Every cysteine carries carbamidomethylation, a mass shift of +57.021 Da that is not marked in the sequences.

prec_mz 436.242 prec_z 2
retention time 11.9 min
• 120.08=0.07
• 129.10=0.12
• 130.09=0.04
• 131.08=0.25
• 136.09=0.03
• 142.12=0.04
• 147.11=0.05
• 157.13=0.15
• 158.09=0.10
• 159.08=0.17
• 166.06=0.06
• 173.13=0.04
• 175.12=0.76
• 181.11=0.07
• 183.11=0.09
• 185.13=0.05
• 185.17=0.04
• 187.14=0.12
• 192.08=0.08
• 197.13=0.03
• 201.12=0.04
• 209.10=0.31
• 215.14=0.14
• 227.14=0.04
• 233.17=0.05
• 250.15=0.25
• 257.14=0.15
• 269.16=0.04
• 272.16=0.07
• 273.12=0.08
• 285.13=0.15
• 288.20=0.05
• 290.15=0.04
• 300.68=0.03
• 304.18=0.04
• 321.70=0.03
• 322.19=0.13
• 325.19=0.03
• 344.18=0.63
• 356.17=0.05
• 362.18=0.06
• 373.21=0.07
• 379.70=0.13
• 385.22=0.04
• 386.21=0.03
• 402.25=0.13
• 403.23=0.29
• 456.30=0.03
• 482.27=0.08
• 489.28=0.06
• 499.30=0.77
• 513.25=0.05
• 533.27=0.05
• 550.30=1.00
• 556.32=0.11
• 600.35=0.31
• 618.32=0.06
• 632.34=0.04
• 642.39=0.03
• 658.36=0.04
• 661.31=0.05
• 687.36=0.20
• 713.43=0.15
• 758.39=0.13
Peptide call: IAHFLDR
Chance of being right: 99%
Modified residues: none | Explained intensity: 54% | From protein: Eukaryotic translation initiation factor 3 subunit E (EIF3E, P60228) | Organism: Homo sapiens | Precursor neutral mass: 870.469 Da | Residues whose order the peaks leave open: none
Assignments:
  550.30 y(4)
  175.12 y(1)
  344.18 y(5)²⁺
  209.10 int(AH)
  403.23 y(3)
  687.36 y(5)
  285.13 int(HF)
  157.13 a(2)
  257.14 int(HF-CO)
  758.39 y(6)
  379.70 y(6)²⁺
  322.19 b(3)
  158.09 y(1)-NH3
  273.12 y(2)-NH3
  120.08 immonium F
  181.11 int(AH-CO)
  356.17 int(AHF)
  185.13 b(2)
  533.27 y(4)-NH3
  513.25 int(HFLD)
  290.15 y(2)
  304.18 b(3)-H2O
  385.22 y(3)-H2O
  386.21 y(3)-NH3
Further peaks fit a co-eluting peptide: SAITPGGLR/2 at m/z 436.26, with b(2) 159.08, b(3) 272.16, y(2) 288.20, b(4) 373.21, y(4) 402.25, y(5) 499.30, y(6) 600.35, y(7) 713.43

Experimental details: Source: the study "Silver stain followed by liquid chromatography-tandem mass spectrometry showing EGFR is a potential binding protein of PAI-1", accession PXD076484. Sampled organism(s): Homo sapiens. The sample: strain: Panc-1; material: pancreatic ductal adenocarcinoma cells; treatment: pull-down with bait Flag-PAI-1; extract: anti-Flag immunoprecipitate. Digestion of the proteins employed trypsin. Spectra from Q Exactive Plus, fragmentation method HCD.